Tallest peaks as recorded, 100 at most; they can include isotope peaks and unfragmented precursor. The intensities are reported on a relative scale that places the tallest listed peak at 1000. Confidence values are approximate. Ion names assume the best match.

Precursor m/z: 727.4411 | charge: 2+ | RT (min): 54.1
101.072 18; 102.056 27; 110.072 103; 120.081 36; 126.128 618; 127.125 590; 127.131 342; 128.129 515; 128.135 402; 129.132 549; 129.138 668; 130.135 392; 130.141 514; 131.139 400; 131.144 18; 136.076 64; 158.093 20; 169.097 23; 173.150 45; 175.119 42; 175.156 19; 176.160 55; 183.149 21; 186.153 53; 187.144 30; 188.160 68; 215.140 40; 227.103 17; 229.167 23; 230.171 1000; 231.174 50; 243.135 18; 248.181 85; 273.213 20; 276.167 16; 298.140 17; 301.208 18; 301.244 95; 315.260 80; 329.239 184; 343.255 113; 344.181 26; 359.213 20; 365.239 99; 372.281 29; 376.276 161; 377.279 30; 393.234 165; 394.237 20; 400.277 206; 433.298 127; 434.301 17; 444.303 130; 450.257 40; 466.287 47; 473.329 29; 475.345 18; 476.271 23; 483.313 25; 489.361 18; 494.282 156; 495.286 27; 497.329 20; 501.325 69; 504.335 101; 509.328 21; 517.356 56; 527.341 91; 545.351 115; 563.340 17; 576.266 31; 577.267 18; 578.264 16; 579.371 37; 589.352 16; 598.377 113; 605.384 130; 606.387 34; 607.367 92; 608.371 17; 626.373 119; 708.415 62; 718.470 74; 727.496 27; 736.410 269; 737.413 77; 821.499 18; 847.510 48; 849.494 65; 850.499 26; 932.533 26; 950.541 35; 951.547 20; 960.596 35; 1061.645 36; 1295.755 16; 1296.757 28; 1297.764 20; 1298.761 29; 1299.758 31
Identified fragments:
m/z 230.17: tag ion
m/z 129.14: tag reporter
m/z 126.13: tag reporter
m/z 127.13: tag reporter
m/z 129.13: tag reporter
m/z 128.13: tag reporter
m/z 130.14: tag reporter
m/z 128.14: tag reporter
m/z 131.14: tag reporter
m/z 130.14: tag reporter
m/z 127.13: tag reporter
m/z 736.41: b4
m/z 393.23: b1
m/z 376.28: y1
m/z 494.28: b2
m/z 605.38: y4
m/z 433.30: y2
m/z 504.34: y3
m/z 365.24: a1
m/z 607.37: b3
m/z 737.41: b4 iso1
m/z 718.47: y5
m/z 849.49: b5
m/z 136.08: Y immonium
m/z 708.42: a4
m/z 231.17: tag ion iso1
m/z 847.51: y6
m/z 466.29: a2
m/z 579.37: a3
m/z 1061.65: y8
m/z 960.60: y7
m/z 950.54: b6
m/z 606.39: y4 iso1
m/z 377.28: y1 iso1
m/z 102.06: E immonium
m/z 495.29: b2 iso1
m/z 344.18: int(TLE)
m/z 850.50: b5 iso1
m/z 932.53: b6-H2O
m/z 476.27: b2-H2O
m/z 951.55: b6 iso1
m/z 394.24: b1 iso1
m/z 131.14: tag reporter
m/z 821.50: a5
m/z 608.37: b3 iso1
m/z 434.30: y2 iso1
m/z 589.35: b3-H2O
Peptide: (tmt)-YTLEITAGK(tmt)
How sure: firm, 99%
Other candidates: nothing close
PTMs: a TMT 6/10/11-plex tag on the N-terminus and a TMT 6/10/11-plex tag on K9
Chemical formula: C61[13C]8H114N12[15N]2O19
Precursor mass error: +5.7 ppm
Matched intensity: 76%
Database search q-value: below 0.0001
Protein: Myomesin-3 (Myom3, A2ABU4)
Position in protein: 1293-1301
Measured neutral mass: 1452.868 Da
Residues whose order the peaks leave open: none

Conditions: The sample is from Mus musculus. Recorded for this sample: material: skeletal muscle. Proteins were subjected to digestion with trypsin. The mass spectrometer used for acquisition was Q Exactive HF.